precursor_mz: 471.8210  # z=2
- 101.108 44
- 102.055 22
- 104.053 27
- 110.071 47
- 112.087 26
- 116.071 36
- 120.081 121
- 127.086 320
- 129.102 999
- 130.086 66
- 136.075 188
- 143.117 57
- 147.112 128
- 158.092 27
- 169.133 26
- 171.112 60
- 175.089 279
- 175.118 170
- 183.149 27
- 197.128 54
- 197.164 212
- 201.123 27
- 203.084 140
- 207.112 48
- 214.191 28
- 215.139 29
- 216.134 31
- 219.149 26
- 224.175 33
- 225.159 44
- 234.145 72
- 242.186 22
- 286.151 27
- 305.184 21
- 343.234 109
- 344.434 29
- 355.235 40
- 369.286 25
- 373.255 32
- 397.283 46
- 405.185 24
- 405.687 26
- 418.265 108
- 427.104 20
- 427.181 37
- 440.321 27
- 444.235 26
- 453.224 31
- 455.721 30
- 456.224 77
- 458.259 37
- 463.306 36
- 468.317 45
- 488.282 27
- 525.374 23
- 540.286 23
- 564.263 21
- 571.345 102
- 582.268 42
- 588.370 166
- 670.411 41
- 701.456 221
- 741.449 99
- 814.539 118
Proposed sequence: LGIALKSIK
Certainty: fairly confident, 90%
Chemical formula: C44H83N11O11
Matched intensity: 29%
Bond coverage: 4 of 8
From protein: Signal peptide peptidase SppA (sppA, A0A643CL15)
Order taken from the database: L1-G2, I3-A4, K6-I8
Interpreted peaks: y1 (147.112), b2 (171.112), b4 (355.235), b5 (468.317), y1-H2O (129.102), y1-NH3 (130.086), y2-H2O (242.186), a2 (143.117), a5 (440.321), precursor-NH3++ (463.306), immonium K (101.108)
Probably co-isolated: AMAVIDPVK, charge 2, m/z 472.27; its peaks: b2 (203.084), y3 (343.234), y4 (458.259), y5 (571.345), y6 (670.411), y7 (741.449)

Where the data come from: A multicistronic plasmid carrying several genes relevant to a synthetic cell, forming a partial minimal genome, was expressed in the recombinant PURE cell-free system. Sample conditions: material: cell-free expression reaction (PURE system); time: 16 h at 37 °C; extract: tryptic digest. The enzyme used for digestion was trypsin. Measured on Q Exactive.